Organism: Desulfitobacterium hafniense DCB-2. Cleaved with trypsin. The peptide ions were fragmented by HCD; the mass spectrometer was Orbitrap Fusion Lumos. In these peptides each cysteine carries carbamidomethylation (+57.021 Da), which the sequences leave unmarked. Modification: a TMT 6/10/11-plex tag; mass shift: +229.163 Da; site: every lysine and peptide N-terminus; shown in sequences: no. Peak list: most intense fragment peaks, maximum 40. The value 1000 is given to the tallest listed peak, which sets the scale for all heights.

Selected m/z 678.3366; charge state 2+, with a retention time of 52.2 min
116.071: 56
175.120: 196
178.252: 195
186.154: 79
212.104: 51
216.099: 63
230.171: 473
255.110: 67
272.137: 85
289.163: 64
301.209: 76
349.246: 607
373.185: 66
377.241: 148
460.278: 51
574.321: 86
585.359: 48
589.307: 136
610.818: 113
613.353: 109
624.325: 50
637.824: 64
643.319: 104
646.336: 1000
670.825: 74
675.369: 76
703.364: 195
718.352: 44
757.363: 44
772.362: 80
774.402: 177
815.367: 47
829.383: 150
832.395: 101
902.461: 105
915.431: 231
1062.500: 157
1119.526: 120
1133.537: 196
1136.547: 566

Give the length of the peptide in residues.
The peptide is 9 residues long.

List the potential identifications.
FM[+15.9949]NEAQTNR
P(correct): 99%

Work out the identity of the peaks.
{"y1 +R": 175.120, "y2 +N": 289.163, "y5 +AQT": 589.307, "y6 +E": 718.352, "y7 +N": 832.395, "b1 +F": 377.241, "y2-NH3": 272.137, "y3-NH3": 373.185, "y7-NH3": 815.367, "y8-CH4SO": 915.431, "b2-CH4SO": 460.278, "b3-CH4SO": 574.321, "b4-CH4SO": 703.364, "b5-CH4SO": 774.402, "b6-CH4SO": 902.461, "a1": 349.246, "precursor-CH4SO++": 646.336, "tag ion": 230.171}

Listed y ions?
y1, y2, y5, y6 and y7.

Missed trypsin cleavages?
It has none.